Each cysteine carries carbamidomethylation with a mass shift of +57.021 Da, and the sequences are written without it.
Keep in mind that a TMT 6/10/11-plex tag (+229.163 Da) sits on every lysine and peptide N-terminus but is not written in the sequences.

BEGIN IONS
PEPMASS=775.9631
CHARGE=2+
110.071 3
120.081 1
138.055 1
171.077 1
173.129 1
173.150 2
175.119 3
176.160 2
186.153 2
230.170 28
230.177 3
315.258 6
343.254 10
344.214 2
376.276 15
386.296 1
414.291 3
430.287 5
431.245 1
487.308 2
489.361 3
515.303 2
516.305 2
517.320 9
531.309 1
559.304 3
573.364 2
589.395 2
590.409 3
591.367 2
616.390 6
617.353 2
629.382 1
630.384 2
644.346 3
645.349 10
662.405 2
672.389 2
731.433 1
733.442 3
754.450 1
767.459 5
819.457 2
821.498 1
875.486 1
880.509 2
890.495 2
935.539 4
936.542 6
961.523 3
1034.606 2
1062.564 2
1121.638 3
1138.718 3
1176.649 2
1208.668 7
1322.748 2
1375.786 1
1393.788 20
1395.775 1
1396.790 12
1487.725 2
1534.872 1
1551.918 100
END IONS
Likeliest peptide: LSSVGGGSSTIK
Estimated confidence: 0.99
Chemical formula: C61[13C]8H121N15[15N]2O22; Calculated mass: 1549.9081 Da; Backbone bonds with an ion: 8 of 11; Measured neutral mass: 1549.912 Da; Termini: one end was not made by the enzyme
Marked peaks: intact tag at 230.170, a1 at 315.258, b1 at 343.254, y1 at 376.276, b2 at 430.287, y7-NH3++ at 431.245, y2 at 489.361, b3 at 517.320, y3 at 590.409, b4 at 616.390, y6 at 821.498, y8 at 935.539, b9 at 961.523, y9 at 1034.606, b10 at 1062.564, y10 at 1121.638, y11 at 1208.668

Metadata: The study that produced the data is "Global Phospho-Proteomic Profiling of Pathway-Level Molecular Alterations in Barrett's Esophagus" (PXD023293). Material from Homo sapiens was analysed. Sample conditions: material: esophageal biopsy; multiplexed: Barrett's esophagus, paired adjacent normal and non-Barrett's control biopsies. The protease used was trypsin. Which instrument? Q Exactive HF-X. Note that fragments of known charge are reported as if singly charged.